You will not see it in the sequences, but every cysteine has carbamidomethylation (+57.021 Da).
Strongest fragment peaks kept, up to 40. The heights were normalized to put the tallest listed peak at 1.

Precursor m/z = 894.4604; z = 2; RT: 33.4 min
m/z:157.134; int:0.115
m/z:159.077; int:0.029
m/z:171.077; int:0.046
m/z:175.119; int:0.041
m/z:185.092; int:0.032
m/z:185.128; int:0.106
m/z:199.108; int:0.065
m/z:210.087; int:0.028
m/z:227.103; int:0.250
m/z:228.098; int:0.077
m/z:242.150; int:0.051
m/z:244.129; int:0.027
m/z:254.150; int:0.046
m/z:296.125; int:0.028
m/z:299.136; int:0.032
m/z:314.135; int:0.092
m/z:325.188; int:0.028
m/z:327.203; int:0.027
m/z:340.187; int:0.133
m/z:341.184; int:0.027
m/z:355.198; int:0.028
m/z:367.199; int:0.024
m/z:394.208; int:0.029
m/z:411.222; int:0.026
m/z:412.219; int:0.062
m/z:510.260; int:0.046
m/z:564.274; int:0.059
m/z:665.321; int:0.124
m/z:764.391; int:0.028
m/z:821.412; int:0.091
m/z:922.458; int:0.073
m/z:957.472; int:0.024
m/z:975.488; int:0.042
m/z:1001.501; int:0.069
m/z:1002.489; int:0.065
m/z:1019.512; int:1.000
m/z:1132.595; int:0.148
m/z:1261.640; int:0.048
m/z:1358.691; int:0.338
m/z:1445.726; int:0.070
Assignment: ALGTSPELPTGVTGSSGTR (very high)
PTMs: none | Calculated monoisotopic mass: 1786.9061 Da | Error: +0.1 ppm | Explained intensity: 88% | Bonds covered: 13 of 18 | Neutral mass: 1786.906 Da | Residues whose order the peaks leave open: A1-L2, G14-T18
Annotation:
m/z:157.134; int:0.115; label:a2
m/z:159.077; int:0.029; label:int GT
m/z:171.077; int:0.046; label:unknown
m/z:175.119; int:0.041; label:y1
m/z:185.092; int:0.032; label:int SP
m/z:185.128; int:0.106; label:b2
m/z:199.108; int:0.065; label:int PT
m/z:210.087; int:0.028; label:unknown
m/z:227.103; int:0.250; label:int PE
m/z:228.098; int:0.077; label:unknown
m/z:242.150; int:0.051; label:b3
m/z:244.129; int:0.027; label:unknown
m/z:254.150; int:0.046; label:unknown
m/z:296.125; int:0.028; label:int SPE-H2O
m/z:299.136; int:0.032; label:unknown
m/z:314.135; int:0.092; label:int SPE
m/z:325.188; int:0.028; label:b4-H2O
m/z:327.203; int:0.027; label:unknown
m/z:340.187; int:0.133; label:int PEL
m/z:341.184; int:0.027; label:unknown
m/z:355.198; int:0.028; label:int PTGV
m/z:367.199; int:0.024; label:unknown
m/z:394.208; int:0.029; label:unknown
m/z:411.222; int:0.026; label:unknown
m/z:412.219; int:0.062; label:b5-H2O
m/z:510.260; int:0.046; label:y11++
m/z:564.274; int:0.059; label:y6
m/z:665.321; int:0.124; label:y7
m/z:764.391; int:0.028; label:y8
m/z:821.412; int:0.091; label:y9
m/z:922.458; int:0.073; label:y10
m/z:957.472; int:0.024; label:unknown
m/z:975.488; int:0.042; label:unknown
m/z:1001.501; int:0.069; label:y11-H2O
m/z:1002.489; int:0.065; label:y11-NH3
m/z:1019.512; int:1.000; label:y11
m/z:1132.595; int:0.148; label:y12
m/z:1261.640; int:0.048; label:y13
m/z:1358.691; int:0.338; label:y14
m/z:1445.726; int:0.070; label:y15

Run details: Sample details: run type: standard. Fragmentation was done with HCD. Source: synthetic peptides.